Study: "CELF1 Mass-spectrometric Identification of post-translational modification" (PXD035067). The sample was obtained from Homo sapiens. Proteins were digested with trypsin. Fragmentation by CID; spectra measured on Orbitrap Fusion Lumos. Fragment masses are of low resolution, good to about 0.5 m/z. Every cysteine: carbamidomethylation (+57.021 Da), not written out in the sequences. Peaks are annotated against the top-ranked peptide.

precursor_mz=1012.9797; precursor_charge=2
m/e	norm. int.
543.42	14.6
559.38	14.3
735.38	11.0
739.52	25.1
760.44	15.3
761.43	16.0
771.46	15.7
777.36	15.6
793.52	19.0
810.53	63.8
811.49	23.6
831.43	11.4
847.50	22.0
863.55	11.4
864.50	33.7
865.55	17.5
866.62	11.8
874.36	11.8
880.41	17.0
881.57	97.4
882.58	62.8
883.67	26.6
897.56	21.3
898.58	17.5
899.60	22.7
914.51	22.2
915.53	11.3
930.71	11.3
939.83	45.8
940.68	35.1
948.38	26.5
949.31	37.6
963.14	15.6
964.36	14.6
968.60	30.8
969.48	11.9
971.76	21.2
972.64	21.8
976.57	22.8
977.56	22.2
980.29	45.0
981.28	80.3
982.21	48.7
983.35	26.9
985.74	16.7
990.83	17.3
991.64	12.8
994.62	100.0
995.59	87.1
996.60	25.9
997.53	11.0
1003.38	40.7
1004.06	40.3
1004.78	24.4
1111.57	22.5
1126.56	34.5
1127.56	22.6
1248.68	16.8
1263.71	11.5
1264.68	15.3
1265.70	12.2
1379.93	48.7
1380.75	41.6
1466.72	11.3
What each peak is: 559.38 (y5); 771.46 (y7 +PD); 899.60 (y8 +Q); 1111.57 (y10 +PD); 1248.68 (y11 +H); 949.31 (y17(2+)); 777.36 (b7); 914.51 (b8 +H); 1126.56 (b10 +PD); 1466.72 (b13 +QPD); 760.44 (b7-NH3); 1004.06 (precursor-H2O(2+)); 915.53 (b8 iso1); 1127.56 (b10 iso1)
Sequence: KM[+15.9949]N[+0.9840]GTLDHPDQPDLDAIK [0.35]
Neutral mass: 2023.945 Da